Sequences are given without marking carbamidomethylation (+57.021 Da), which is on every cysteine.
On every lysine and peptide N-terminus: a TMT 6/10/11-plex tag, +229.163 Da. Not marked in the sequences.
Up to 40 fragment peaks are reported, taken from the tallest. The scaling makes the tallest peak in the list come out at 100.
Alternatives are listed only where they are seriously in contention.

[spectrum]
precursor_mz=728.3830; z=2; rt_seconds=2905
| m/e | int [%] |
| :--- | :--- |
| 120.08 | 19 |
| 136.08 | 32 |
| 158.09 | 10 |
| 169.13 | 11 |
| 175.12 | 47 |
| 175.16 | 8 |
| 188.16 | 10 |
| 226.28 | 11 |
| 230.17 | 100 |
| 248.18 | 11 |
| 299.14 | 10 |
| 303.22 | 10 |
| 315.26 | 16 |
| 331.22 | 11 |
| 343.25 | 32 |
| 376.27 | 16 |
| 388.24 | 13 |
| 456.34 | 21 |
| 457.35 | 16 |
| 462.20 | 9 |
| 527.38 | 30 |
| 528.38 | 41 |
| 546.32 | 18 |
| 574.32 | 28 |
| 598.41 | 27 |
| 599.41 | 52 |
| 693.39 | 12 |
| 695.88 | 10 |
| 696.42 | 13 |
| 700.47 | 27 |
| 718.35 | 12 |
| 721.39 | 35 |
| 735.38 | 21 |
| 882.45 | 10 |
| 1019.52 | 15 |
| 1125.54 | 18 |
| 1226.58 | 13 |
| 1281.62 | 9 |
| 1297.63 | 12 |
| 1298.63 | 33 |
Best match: TGWFPSNYVR (very strong, 99%)
Mods: only the fixed ones
Formula: C66[13C]4H99N16[15N]O17
Theoretical neutral mass: 1454.7509 Da
Bonds covered: 6 of 9
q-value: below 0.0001
Peak assignments:
mz,ion
120.08,immonium F
136.08,immonium Y
158.09,y1-NH3
175.12,y1
230.17,cleaved tag
299.14,PSN internal
303.22,a1
331.22,b1
388.24,b2
462.20,PSNY internal
546.32,a3
574.32,b3
693.39,a4
718.35,y6-NH3
721.39,b4
735.38,y6
882.45,y7
1019.52,b7
1125.54,y9

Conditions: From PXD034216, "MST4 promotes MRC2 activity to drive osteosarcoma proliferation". Taxonomy: Homo sapiens. Conditions of this sample: strain: SaOS-2; material: osteosarcoma cells; tmt mix: MST4 overexpression and empty vector control, three replicates each. The digesting enzyme was trypsin. Data were collected with HCD fragmentation on Orbitrap Fusion.